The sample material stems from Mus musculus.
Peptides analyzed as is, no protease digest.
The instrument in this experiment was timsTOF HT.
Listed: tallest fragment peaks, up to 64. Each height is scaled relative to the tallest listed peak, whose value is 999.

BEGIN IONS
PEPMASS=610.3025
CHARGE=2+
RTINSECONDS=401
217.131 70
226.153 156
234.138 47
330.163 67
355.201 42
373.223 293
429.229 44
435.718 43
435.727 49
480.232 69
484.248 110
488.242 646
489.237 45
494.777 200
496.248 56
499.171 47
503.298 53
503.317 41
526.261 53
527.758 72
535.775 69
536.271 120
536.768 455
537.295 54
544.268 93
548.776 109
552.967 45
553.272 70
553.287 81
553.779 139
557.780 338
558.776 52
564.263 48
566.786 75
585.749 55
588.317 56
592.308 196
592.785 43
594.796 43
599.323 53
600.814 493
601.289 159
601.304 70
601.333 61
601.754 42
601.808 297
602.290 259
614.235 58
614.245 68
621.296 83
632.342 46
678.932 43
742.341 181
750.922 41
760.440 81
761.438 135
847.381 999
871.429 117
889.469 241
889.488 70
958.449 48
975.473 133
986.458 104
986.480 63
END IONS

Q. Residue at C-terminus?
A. Serine (S)

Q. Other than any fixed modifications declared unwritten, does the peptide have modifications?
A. No reportable modification.

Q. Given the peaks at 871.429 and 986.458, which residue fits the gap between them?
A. A gap of 115.029 fits aspartate (D), residue mass 115.027.

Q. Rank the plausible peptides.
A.
#1 FPKPEGSQDKS: almost certain

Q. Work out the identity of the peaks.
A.
ion	m/z
a2	217.131
b3	373.223
y9++	488.242
y10-H2O++	527.758
y10++	536.768
b10-H2O++	548.776
b10++	557.780
y5	564.263
b5	599.323
internal PEGSQD	614.245
y8	847.381
b8	871.429
y9-NH3	958.449
y9	975.473
b9	986.458

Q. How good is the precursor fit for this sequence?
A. The m/z should be 610.3013 in theory, so the error is +2.0 ppm.

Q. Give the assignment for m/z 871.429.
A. m/z 871.429 is assigned as b8, that is, the first 8 residues (FPKPEGSQ), charge 1+.